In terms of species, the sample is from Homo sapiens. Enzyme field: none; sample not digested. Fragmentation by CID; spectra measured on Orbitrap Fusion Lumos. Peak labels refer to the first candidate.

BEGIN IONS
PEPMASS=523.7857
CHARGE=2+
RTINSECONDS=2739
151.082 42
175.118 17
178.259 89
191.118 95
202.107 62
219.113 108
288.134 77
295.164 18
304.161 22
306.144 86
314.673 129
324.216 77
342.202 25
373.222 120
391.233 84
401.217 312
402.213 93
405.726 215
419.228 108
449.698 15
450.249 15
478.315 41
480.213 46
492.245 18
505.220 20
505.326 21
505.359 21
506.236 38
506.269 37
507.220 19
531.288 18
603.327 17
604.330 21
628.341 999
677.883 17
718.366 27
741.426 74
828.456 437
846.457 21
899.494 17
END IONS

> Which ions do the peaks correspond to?
y1 175.118; a2 191.118; b2 219.113; b3-H2O 288.134; y2 304.161; b3 306.144; y5 2+ 314.673; a4 391.233; b4-H2O 401.217; y7-H2O 2+ 405.726; b4 419.228; y8 2+ 450.249; y4 531.288; y5 628.341; y6 741.426; y7 828.456; y8 899.494

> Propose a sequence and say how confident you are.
{"FASLPQVER": "near certain, 99%"}

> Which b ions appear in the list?
b2, b3 and b4.

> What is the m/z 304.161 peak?
The ion at m/z 304.161 is y2, corresponding to the last 2 residues (ER), charge 1+.

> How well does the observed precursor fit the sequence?
The expected m/z is 523.7851, making the error +1.1 ppm.